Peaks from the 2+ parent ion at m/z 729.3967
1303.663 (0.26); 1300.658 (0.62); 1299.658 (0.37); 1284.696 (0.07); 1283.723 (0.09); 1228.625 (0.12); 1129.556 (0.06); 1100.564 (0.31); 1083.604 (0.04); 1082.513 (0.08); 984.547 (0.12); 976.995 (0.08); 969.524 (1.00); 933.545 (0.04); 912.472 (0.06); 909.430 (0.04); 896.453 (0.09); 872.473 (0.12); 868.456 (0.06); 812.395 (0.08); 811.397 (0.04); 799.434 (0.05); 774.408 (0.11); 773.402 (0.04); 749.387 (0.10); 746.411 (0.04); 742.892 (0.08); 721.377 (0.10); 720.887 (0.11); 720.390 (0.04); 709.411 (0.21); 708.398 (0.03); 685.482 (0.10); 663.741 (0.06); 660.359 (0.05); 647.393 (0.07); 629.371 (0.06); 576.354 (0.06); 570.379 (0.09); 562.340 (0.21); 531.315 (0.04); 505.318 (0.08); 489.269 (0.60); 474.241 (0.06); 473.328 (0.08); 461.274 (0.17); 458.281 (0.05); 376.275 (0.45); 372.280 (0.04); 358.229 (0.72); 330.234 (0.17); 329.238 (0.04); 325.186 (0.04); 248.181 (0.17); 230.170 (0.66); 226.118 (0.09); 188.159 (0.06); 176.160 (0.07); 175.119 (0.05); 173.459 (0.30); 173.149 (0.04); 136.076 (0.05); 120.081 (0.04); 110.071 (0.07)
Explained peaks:
imm(F): 120.081
imm(Y): 136.076
intact tag: 230.170
a(1): 330.234
b(1): 358.229
y(1): 376.275
a(2): 461.274
b(2): 489.269
y(2): 505.318
y(3): 562.340
y(4): 709.411
p-H2O 2+: 720.390
p-NH3 2+: 720.887
b(4): 749.387
a(5): 868.456
y(5): 872.473
b(5): 896.453
y(6): 969.524
b(7): 1082.513
y(7): 1100.564
Call: [TMT6plex]-QMPYFGEK[TMT6plex]
Confidence in the match: 99%
PTMs: a TMT 6/10/11-plex tag on the N-terminus and a TMT 6/10/11-plex tag on K8; Monoisotopic mass: 1456.7790 Da; Matched intensity: 56%; Bonds covered: 7 of 7; Residues whose order the peaks leave open: none

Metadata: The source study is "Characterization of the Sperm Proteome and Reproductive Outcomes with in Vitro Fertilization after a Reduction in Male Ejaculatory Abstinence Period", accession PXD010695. Sample: Homo sapiens. The study asks why semen from a short ejaculatory abstinence gives better sperm quality and IVF outcomes. Normal men gave a semen sample after 3–7 days of abstinence and a second one after 1–3 hours, and sperm proteomes and protein lysine modifications were compared between the two abstinence periods. Protein cleavage by trypsin. Instrument = Orbitrap Fusion; fragmentation = HCD.